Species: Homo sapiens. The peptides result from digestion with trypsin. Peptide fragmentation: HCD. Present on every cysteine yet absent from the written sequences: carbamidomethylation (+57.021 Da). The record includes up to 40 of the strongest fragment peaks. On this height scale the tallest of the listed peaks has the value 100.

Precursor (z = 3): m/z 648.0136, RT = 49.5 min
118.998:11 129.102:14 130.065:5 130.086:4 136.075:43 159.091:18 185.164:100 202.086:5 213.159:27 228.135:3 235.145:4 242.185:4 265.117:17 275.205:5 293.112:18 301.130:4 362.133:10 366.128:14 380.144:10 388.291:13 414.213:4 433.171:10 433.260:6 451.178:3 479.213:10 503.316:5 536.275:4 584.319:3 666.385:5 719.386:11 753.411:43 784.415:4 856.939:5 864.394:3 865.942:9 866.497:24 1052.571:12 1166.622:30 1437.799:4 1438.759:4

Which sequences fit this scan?
1. LVYESAINWISYDLKK | 99%

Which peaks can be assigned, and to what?
- a2+, 185.164
- y6+, 753.411
- Imm-Y, 136.075
- y9+, 1166.622
- b2+, 213.159
- y7+, 866.497
- int(YE), 293.112
- Imm-W, 159.091
- int(YE-CO), 265.117
- y1-H2O+, 129.102
- int(SYD), 366.128
- y3+, 388.291
- y8+, 1052.571
- y12++, 719.386
- int(VYES), 479.213
- int(YES), 380.144
- int(YES-H2O), 362.133
- y5+, 666.385
- y4+, 503.316
- y2+, 275.205
- y14-NH3++, 856.939
- int(INW), 414.213
- int(LK), 242.185
- int(NW), 301.130
- y1-NH3+, 130.086
- int(YESA), 451.178
- int(IN), 228.135